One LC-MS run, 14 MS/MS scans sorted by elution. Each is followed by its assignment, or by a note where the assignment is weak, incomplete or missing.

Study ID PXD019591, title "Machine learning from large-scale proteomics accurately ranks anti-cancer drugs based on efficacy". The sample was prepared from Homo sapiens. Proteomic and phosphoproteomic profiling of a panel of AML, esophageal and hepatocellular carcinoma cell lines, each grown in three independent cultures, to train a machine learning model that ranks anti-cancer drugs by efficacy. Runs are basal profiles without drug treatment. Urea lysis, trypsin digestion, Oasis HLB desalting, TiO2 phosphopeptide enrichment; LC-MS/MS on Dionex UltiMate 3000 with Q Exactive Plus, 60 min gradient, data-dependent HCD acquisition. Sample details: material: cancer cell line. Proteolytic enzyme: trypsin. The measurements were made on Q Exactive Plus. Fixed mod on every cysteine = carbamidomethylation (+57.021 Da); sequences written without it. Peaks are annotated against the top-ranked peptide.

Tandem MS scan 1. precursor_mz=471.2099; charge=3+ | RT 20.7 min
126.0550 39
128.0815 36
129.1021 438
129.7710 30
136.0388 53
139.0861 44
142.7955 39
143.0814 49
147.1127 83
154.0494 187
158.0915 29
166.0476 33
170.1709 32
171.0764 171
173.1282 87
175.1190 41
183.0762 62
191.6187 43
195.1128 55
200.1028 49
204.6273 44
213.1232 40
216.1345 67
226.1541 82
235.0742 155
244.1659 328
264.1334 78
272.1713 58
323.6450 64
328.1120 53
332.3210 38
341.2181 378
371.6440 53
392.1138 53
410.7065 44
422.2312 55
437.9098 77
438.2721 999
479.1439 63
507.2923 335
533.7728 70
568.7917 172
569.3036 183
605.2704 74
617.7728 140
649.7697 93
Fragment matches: y1 +K at 147.11 | y2 +P at 244.17 | y3 +P at 341.22 | y4 +P at 438.27 | y5 +S(ph) at 605.27 | y7²⁺ +SK at 410.71 | y11²⁺ at 649.77 | y1-H2O at 129.10 | y2-H2O at 226.15 | y5-H3PO4 at 507.29 | y11-CH4SO²⁺ at 617.77 | a2 at 173.13 | internal PP at 195.11 | internal SK at 216.13 | internal SM(ox) at 235.07 | internal M(ox)ED at 392.11 | internal SM(ox)ED at 479.14
Proposed sequence: LSM(ox)EDSKS(ph)PPPK (confidence 0.98)
Chemical formula: C56H95N14O24PS | Backbone bonds with an ion: 7 of 11

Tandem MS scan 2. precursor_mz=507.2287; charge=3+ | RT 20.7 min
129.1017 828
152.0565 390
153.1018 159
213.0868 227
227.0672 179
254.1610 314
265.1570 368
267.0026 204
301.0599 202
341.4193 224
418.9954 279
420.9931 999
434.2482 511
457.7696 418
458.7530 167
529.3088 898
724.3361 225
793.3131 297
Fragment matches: y4 at 529.31 | y4²⁺ at 265.16 | b2 +RP at 254.16 | y1-H2O at 129.10 | b4-H3PO4 at 434.25
Proposed sequence: RPPT(ph)PCSDPERK (confidence 0.80) or RPPTPCS(ph)DPERK (confidence 0.05)
Positional isomers that this scan does not fully resolve.

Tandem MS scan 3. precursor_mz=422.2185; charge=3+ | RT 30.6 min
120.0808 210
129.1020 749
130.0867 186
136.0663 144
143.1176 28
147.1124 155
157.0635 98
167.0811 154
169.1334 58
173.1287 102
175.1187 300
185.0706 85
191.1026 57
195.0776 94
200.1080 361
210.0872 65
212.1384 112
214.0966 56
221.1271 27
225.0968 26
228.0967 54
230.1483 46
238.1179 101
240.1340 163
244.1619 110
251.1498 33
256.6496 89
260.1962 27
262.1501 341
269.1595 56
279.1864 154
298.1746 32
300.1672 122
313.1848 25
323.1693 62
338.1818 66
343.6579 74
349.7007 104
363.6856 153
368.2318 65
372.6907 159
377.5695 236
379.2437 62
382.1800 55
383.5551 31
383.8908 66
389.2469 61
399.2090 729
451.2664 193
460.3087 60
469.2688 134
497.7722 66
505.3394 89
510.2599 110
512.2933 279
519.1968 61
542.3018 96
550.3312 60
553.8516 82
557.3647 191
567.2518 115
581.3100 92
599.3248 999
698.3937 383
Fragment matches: y1 +R at 175.12 | y2 +S at 262.15 | y3 +H at 399.21 | y3²⁺ at 200.11 | y4 +L at 512.29 | y4²⁺ at 256.65 | y5 +S at 599.32 | y5²⁺ at 300.17 | y6 +V at 698.39 | y6²⁺ at 349.70 | b2 +KT at 230.15 | b5 +S(ph)GL at 567.25 | y3-NH3 at 382.18 | y3-H2O²⁺ at 191.10 | y5-H2O at 581.31 | b2-H2O at 212.14 | internal HS at 225.10 | internal LH at 251.15 | internal SLH at 338.18
Proposed sequence: KTS(ph)GLVSLHSR (confidence 0.90) or KT(ph)SGLVSLHSR (confidence 0.05)
Positional isomers that this scan does not fully resolve.
Chemical formula: C50H90N17O19P | Backbone bonds with an ion: 7 of 10

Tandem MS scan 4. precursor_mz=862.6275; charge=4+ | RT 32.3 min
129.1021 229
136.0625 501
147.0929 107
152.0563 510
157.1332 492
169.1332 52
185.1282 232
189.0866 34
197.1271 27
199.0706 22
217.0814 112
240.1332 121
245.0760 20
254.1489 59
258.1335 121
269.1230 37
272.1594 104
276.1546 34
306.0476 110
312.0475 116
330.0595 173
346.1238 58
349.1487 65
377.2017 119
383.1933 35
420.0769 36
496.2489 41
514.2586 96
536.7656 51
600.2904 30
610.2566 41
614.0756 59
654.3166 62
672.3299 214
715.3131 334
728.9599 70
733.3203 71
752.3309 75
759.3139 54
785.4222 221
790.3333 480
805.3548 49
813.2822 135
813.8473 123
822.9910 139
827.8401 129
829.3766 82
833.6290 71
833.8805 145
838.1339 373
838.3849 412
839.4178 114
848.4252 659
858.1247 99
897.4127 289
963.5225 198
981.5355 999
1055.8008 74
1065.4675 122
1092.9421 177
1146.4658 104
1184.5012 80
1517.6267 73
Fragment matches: y2 +EK at 276.15 | y3 +T at 377.20 | y4 +H at 514.26 | y6 +GT at 672.33 | y9 +PVI at 981.54 | y15²⁺ at 897.41 | b2 +AL at 185.13 | b3 +S at 272.16 | b10 at 1146.47 | b14 at 1517.63 | b14²⁺ at 759.31 | b15²⁺ +H at 827.84 | b21³⁺ at 822.99 | y1-H2O at 129.10 | y4-H2O at 496.25 | y6-H2O at 654.32 | y9-H2O at 963.52 | y15-H3PO4²⁺ at 848.43 | b3-H2O at 254.15 | b4-H2O at 383.19 | a2 at 157.13 | prec-H3PO4⁴⁺ at 838.13 | prec-H2O⁴⁺ at 858.12 | internal PV-CO at 169.13 | internal SE-CO at 189.09 | internal PV at 197.13 | internal SE-H2O at 199.07 | internal SE at 217.08 | internal DE at 245.08 | internal SEE at 346.12 | prec-H3PO4⁴⁺ isotope at 838.38
Proposed sequence: ALSEEKDEEDGENAHPYRNS(ph)DPVIGTHTEK (confidence 0.90)
Chemical formula: C140H216N41O59P | Backbone bonds with an ion: 10 of 29

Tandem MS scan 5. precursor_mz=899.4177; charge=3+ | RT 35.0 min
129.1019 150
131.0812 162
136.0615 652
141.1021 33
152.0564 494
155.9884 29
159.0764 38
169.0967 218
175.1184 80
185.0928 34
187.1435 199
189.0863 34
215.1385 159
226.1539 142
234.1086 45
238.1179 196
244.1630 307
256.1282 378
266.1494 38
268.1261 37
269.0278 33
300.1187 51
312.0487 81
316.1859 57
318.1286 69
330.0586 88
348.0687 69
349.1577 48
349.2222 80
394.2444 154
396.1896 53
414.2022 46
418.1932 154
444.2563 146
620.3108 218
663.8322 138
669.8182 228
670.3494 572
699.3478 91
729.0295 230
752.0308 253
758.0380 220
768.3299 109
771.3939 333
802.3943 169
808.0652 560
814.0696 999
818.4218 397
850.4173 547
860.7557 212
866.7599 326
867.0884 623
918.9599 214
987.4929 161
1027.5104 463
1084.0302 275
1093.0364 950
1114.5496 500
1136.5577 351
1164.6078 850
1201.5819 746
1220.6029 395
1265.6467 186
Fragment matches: y1 +R at 175.12 | y6 at 768.33 | b2 +SA at 159.08 | b3 +P at 256.13 | b5 +AS at 414.20 | b15²⁺ at 699.35 | b19²⁺ at 850.42 | y4-H3PO4 at 444.26 | y6-H3PO4 at 670.35 | y7-H3PO4 at 771.39 | y10-H3PO4 at 1027.51 | y11-H3PO4 at 1114.55 | y12-H3PO4 at 1201.58 | y13-H3PO4²⁺ at 669.82 | y19-H3PO4²⁺ at 918.96 | y20-H3PO4²⁺ at 987.49 | y22-H3PO4²⁺ at 1093.04 | y23-H3PO4²⁺ at 1136.56 | y25-H3PO4²⁺ at 1220.60 | b3-H2O at 238.12 | b5-H2O at 396.19 | a2 at 131.08 | prec-H3PO4³⁺ at 866.76 | internal AP-CO at 141.10 | internal AP at 169.10 | internal SP at 185.09 | prec-H3PO4³⁺ isotope at 867.09
Proposed sequence: SAPASPNHAGVLSAHSSGAQTPES(ph)LSR (confidence 0.55) or SAPASPNHAGVLSAHSSGAQTPESLS(ph)R (confidence 0.45)
Positional isomers that this scan does not fully resolve.

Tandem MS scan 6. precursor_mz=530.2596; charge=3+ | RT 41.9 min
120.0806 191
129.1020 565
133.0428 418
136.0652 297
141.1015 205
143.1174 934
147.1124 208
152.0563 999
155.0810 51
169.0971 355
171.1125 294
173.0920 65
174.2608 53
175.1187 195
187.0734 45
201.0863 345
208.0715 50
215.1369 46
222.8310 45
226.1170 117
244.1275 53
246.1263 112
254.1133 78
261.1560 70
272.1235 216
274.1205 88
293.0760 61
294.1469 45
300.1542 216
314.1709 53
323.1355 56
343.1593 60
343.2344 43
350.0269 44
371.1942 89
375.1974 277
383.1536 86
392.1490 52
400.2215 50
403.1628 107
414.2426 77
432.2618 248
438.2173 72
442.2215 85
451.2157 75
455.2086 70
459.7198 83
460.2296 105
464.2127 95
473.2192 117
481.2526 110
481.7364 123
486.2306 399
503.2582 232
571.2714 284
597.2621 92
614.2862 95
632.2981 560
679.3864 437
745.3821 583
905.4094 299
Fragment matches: y1 +K at 147.11 | y2 +N at 261.16 | y3 +N at 375.20 | y4 +Q at 503.26 | y5 +E at 632.30 | y6 +L at 745.38 | y7 +C at 905.41 | b2 +AV at 171.11 | b3 +E at 300.15 | b4 +A at 371.19 | b6 +AE at 571.27 | y1-H2O at 129.10 | y2-NH3 at 244.13 | y4-NH3 at 486.23 | y5-H2O at 614.29 | a2 at 143.12 | internal EA-CO at 173.09 | internal EA at 201.09 | internal LC-CO at 246.13 | internal EAA-H2O at 254.11 | internal EAA at 272.12 | internal LC at 274.12 | internal AEL at 314.17 | internal ELC at 403.16 | immonium C(cam) at 133.04
Proposed sequence: AVEAAELCLEQNNK (confidence 0.99)
Chemical formula: C65H109N19O25S | Backbone bonds with an ion: 11 of 13

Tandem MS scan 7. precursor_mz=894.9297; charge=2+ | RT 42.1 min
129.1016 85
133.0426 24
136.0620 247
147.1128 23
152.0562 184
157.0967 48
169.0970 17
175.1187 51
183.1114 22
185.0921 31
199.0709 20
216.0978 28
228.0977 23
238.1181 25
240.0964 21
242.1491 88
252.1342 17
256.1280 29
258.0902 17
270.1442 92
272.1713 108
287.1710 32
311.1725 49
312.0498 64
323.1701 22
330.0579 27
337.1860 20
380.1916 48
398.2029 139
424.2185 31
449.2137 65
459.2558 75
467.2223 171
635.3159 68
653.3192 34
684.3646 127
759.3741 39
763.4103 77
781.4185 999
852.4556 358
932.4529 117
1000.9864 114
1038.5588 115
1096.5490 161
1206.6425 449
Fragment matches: y1 +K at 147.11 | y5 at 459.26 | y7 +PQ at 684.36 | y8 +P at 781.42 | y9 +A at 852.46 | y11 +SV at 1038.56 | y13 +PA at 1206.64 | y1-H2O at 129.10 | y3-H2O at 287.17 | y8-H2O at 763.41 | b3-H2O at 270.14 | b4-H2O at 398.20 | b7-H3PO4 at 653.32 | internal PA at 169.10 | internal PAS-H2O at 238.12 | internal LQ at 242.15 | internal PAS at 256.13 | internal PPQ at 323.17 | internal PPQG at 380.19
Proposed sequence: SSLQS(ph)PASVAPPQGPGTK (confidence 0.40) or S(ph)SLQSPASVAPPQGPGTK (confidence 0.25) or SS(ph)LQSPASVAPPQGPGTK (confidence 0.20)
Positional isomers that this scan does not fully resolve.

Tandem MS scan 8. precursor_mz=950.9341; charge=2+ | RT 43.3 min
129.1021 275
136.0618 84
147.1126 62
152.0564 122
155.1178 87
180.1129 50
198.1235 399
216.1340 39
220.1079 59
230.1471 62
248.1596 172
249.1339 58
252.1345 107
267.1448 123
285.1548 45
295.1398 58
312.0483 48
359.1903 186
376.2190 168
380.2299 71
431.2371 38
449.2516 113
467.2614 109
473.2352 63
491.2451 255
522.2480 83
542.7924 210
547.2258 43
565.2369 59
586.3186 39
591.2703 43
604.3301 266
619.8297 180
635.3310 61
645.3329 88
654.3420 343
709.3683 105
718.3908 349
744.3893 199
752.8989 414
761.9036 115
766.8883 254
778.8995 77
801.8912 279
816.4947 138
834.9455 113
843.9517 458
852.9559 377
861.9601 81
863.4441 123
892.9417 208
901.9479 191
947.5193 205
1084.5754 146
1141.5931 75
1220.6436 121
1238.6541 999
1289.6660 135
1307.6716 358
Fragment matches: y1 +K at 147.11 | y2 +T at 248.16 | y3 +Q at 376.22 | y4 +D at 491.25 | y5 +L at 604.33 | y8 +MVI at 947.52 | y9 +H at 1084.58 | y9²⁺ at 542.79 | y10 +G at 1141.59 | y11 +P at 1238.65 | y11²⁺ at 619.83 | y1-H2O at 129.10 | y2-H2O at 230.15 | y3-NH3 at 359.19 | y4-H2O at 473.24 | y5-H2O at 586.32 | y11-H2O at 1220.64 | y12-H3PO4 at 1307.67 | y12-H3PO4²⁺ at 654.34 | y13-H3PO4²⁺ at 718.39 | y14-H3PO4²⁺ at 761.90 | y14-H2O²⁺ at 801.89 | b5-H3PO4 at 565.24 | prec-H3PO4²⁺ at 901.95 | internal SK-H2O at 198.12 | internal SK at 216.13 | internal PGHMV at 522.25 | internal PGHMVI at 635.33
Proposed sequence: IS(ph)SKS(ph)PGHMVILDQTK (confidence 0.70) or ISS(ph)KS(ph)PGHMVILDQTK (confidence 0.30)
Positional isomers that this scan does not fully resolve.

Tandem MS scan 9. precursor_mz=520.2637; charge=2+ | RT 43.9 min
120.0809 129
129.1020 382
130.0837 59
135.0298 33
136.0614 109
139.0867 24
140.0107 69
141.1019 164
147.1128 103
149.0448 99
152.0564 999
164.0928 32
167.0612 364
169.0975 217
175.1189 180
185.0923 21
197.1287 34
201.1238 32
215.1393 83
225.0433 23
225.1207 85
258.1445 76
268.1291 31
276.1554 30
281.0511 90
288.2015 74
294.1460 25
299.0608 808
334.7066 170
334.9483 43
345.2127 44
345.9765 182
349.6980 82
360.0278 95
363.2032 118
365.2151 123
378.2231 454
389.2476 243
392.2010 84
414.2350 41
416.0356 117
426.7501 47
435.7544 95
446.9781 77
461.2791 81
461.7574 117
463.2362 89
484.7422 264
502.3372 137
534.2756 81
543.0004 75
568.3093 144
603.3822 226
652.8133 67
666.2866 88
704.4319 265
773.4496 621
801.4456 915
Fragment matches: y1 +R at 175.12 | y2 +L at 288.20 | y3 +T at 389.25 | y4 +L at 502.34 | y5 +T at 603.38 | y6 +T at 704.43 | y8²⁺ +PS(ph) at 484.74 | b2 +AP at 169.10 | y7-H3PO4 at 773.45 | y8-H3PO4²⁺ at 435.75 | a2 at 141.10
Proposed sequence: APS(ph)TTLTLR (confidence 0.98)
Chemical formula: C41H75N12O17P | Backbone bonds with an ion: 8 of 8

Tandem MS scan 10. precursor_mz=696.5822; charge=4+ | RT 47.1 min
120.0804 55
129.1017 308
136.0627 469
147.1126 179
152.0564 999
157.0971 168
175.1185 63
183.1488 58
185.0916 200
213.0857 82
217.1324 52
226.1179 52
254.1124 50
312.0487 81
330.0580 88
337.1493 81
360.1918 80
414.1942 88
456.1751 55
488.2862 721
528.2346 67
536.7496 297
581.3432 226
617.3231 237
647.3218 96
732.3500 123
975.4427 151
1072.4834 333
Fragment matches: y1 +K at 147.11 | y4 +PPF at 488.29 | y5 +E at 617.32 | y6 +D at 732.35 | y8 +DQ at 975.44 | y9 +P at 1072.48 | y9²⁺ at 536.75 | b2 +SP at 185.09 | y1-H2O at 129.10 | y9-NH3²⁺ at 528.23 | a2 at 157.10 | internal PD at 213.09 | internal PDQD at 456.18 | immonium F at 120.08
Proposed sequence: SPTS(ph)PSHLTHFKPLTPDQDEPPFK (confidence 0.50) or SPTSPSHLTHFKPLT(ph)PDQDEPPFK (confidence 0.15) or SPTSPS(ph)HLTHFKPLTPDQDEPPFK (confidence 0.10) or SPT(ph)SPSHLTHFKPLTPDQDEPPFK (confidence 0.05)
Positional isomers that this scan does not fully resolve.

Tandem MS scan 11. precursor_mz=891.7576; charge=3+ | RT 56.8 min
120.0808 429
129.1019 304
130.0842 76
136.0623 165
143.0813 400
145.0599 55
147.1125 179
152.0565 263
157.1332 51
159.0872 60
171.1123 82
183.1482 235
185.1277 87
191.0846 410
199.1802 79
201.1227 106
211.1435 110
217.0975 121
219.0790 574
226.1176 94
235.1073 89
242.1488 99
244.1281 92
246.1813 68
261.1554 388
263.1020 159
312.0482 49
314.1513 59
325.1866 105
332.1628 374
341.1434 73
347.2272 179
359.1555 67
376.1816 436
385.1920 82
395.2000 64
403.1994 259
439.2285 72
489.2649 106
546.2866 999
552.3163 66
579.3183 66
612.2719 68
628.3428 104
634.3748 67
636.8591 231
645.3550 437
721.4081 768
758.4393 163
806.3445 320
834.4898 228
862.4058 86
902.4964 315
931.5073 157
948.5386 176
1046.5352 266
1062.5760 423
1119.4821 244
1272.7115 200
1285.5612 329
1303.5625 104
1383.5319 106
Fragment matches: y1 +K at 147.11 | y2 +V at 246.18 | y3 +T at 347.23 | y6 +STV at 634.37 | y7 +S at 721.41 | y8 +I at 834.49 | y9 +N at 948.54 | y10 +N at 1062.58 | y12 +PL at 1272.71 | y12²⁺ at 636.86 | b2 +FD at 263.10 | b7 at 806.34 | y1-H2O at 129.10 | y1-NH3 at 130.08 | y9-NH3 at 931.51 | y12-NH3²⁺ at 628.34 | b10-H3PO4 at 1119.48 | b12-H3PO4 at 1303.56 | b12-H2O at 1383.53 | a2 at 235.11 | internal PLN at 325.19 | internal PLNN at 439.23 | internal PLNNI at 552.32 | immonium F at 120.08
Proposed sequence: FDGSENRPFS(ph)PSPLNNISSTVTVK (confidence 0.85) or FDGSENRPFSPS(ph)PLNNISSTVTVK (confidence 0.05)
Positional isomers that this scan does not fully resolve.
Chemical formula: C113H178N31O42P | Backbone bonds with an ion: 11 of 23

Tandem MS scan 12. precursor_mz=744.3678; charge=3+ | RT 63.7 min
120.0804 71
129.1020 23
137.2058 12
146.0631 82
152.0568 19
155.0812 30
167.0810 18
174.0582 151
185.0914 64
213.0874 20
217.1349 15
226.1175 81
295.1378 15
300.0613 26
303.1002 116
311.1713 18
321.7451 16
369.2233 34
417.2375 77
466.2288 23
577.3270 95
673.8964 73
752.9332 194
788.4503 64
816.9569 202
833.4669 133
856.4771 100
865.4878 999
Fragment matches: y3 +PPR at 369.22 | y8²⁺ at 466.23 | b1 +(ac)-M at 174.06 | b2 +E at 303.10 | y8-H3PO4 at 833.47 | y8-H3PO4²⁺ at 417.24 | y13-H3PO4²⁺ at 673.90 | y15-H3PO4²⁺ at 752.93 | y16-H3PO4²⁺ at 788.45 | y17-H3PO4²⁺ at 816.96 | y18-H3PO4²⁺ at 865.49 | a1 at 146.06 | internal PG at 155.08 | internal PGA at 226.12
Proposed sequence: (ac)-METPGASASSLLLPAAS(ph)RPPR (confidence 0.90)
Chemical formula: C92H156N27O33PS | Backbone bonds with an ion: 4 of 20

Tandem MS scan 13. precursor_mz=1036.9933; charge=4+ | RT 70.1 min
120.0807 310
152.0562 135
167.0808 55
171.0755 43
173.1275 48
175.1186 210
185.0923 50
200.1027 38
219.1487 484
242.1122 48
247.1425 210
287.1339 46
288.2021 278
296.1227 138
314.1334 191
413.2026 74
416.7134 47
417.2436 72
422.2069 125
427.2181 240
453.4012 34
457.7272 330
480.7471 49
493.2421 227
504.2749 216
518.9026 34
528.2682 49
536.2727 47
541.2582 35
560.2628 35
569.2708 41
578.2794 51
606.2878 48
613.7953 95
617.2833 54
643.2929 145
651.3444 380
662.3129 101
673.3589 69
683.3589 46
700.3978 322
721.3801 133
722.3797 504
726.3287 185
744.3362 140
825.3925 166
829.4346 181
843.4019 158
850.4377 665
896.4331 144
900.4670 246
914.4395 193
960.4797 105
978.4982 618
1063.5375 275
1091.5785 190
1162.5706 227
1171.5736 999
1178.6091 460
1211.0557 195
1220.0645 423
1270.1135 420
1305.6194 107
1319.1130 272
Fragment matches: y1 +R at 175.12 | y2 +L at 288.20 | y3 +E at 417.24 | y4 +S at 504.27 | y5 +F at 651.34 | y6 +A at 722.38 | y7 +Q at 850.44 | y8 +Q at 978.50 | y9 +L at 1091.58 | y10 +S at 1178.61 | y17³⁺ at 643.29 | b2 +VF at 247.14 | b5 +PSE at 560.26 | b6 +I at 673.36 | y7-H2O²⁺ at 416.71 | y8-H2O at 960.48 | y8-H2O²⁺ at 480.75 | y15-H2O²⁺ at 843.40 | y22-H3PO4²⁺ at 1171.57 | y24-H2O²⁺ at 1319.11 | a2 at 219.15 | internal PS-H2O at 167.08 | internal PS at 185.09 | internal AQ at 200.10 | internal SPG at 242.11 | internal AQS at 287.13 | internal PSE-H2O at 296.12 | internal PSE at 314.13 | internal PSEI at 427.22 | immonium F at 120.08
Proposed sequence: VFPSEITDTVAASTAQSPGMNLSHSAS(ph)SLSLQQAFSELR (confidence 0.25) or VFPSEITDTVAASTAQSPGMNLSHS(ph)ASSLSLQQAFSELR (confidence 0.20) or VFPSEITDTVAASTAQSPGMNLS(ph)HSASSLSLQQAFSELR (confidence 0.15) or VFPSEITDTVAASTAQSPGMNLSHSASS(ph)LSLQQAFSELR (confidence 0.10)
Positional isomers that this scan does not fully resolve.

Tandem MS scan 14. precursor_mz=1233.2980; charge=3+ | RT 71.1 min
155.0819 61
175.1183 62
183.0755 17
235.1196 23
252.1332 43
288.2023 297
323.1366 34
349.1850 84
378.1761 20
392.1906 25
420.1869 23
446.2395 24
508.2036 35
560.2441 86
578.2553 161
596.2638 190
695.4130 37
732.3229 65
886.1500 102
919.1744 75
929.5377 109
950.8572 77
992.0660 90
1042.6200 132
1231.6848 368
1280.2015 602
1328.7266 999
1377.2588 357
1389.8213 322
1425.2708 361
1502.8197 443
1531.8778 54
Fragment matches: y1 +R at 175.12 | y2 +L at 288.20 | y9 at 929.54 | y10 +L at 1042.62 | y13 +PHL at 1389.82 | y13²⁺ at 695.41 | y15 +AA at 1531.88 | y27²⁺ at 1231.68 | y28²⁺ +P at 1280.20 | y29²⁺ +P at 1328.73 | y30²⁺ +P at 1377.26 | y33²⁺ +PGP at 1502.82 | b2-H2O at 183.08 | b7-H3PO4 at 596.26 | internal PG at 155.08 | internal PH at 235.12 | internal PGP at 252.13 | internal PGPP at 349.19 | internal PGPPP at 446.24
Proposed sequence: EAAS(ph)PGTPGPPPPPPAASGPGPGAAAAPHLLAASILADLR (confidence 0.80) or EAASPGT(ph)PGPPPPPPAASGPGPGAAAAPHLLAASILADLR (confidence 0.10)
Positional isomers that this scan does not fully resolve.